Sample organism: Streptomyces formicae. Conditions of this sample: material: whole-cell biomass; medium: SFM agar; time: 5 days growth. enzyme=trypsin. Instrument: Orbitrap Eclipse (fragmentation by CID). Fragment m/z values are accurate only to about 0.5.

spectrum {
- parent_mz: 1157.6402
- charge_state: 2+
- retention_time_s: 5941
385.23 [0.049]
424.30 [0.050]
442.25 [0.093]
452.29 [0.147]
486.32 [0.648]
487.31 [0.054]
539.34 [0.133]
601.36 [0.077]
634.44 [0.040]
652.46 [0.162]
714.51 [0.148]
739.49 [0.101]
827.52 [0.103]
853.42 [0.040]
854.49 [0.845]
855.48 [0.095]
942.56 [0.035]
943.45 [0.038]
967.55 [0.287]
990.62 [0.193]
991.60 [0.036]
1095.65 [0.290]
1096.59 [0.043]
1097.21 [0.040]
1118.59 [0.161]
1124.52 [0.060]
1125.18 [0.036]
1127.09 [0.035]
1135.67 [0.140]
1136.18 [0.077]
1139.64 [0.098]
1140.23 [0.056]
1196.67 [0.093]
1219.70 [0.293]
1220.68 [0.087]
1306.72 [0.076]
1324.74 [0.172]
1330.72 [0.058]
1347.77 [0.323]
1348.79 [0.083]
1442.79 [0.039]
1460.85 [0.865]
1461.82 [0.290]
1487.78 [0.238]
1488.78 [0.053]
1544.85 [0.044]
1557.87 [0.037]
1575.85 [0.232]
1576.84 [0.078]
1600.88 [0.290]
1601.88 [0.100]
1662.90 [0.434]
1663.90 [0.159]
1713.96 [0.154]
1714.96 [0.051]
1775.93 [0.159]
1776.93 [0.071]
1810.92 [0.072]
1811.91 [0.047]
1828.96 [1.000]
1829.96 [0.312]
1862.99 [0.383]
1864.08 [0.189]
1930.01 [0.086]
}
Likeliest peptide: [+304.2071]-FSLSDIQTQYILDTPLR
Match confidence: 90%
Mods: a TMTpro tag on the N-terminus | Molecular formula: C99[13C]7H169N23[15N]2O32 | Theoretical neutral mass: 2313.2541 Da | Precursor error: +5.1 ppm | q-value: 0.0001 | Protein: DNA topoisomerase (ATP-hydrolyzing) (KY5_5972c, A0A291QGQ2) | Residues whose order the peaks leave open: P15-R17
Matched peaks: b13 = 1828.96; y12 = 1460.85; b5 = 854.49; y4 = 486.32; y14 = 1662.90; y16 = 1862.99; y11 = 1347.77; b13 isotope = 1829.96; y10 = 1219.70; y12 isotope = 1461.82; b7 = 1095.65; b11 = 1600.88; b6 = 967.55; b10 = 1487.78; y13 = 1575.85; y8 = 990.62; y16 isotope = 1864.08; b9 = 1324.74; b3 = 652.46; y9 = 1118.59; y15 = 1775.93; y14 isotope = 1663.90; b12 = 1713.96; y6 = 714.51; b1 = 452.29; b2 = 539.34; y7 = 827.52; b4 = 739.49; b11 isotope = 1601.88; b5 isotope = 855.48; b8 = 1196.67; y10 isotope = 1220.68; b14 = 1930.01; y11 isotope = 1348.79; y13 isotope = 1576.84; y5 = 601.36; b9-H2O = 1306.72; b13-H2O = 1810.92; y15 isotope = 1776.93; y11-NH3 = 1330.72; y4 isotope = 487.31; b10 isotope = 1488.78; b12 isotope = 1714.96; a1 = 424.30; y3 = 385.23; b7 isotope = 1096.59; b3-H2O = 634.44; y12-H2O = 1442.79; y13-H2O = 1557.87; y8 isotope = 991.60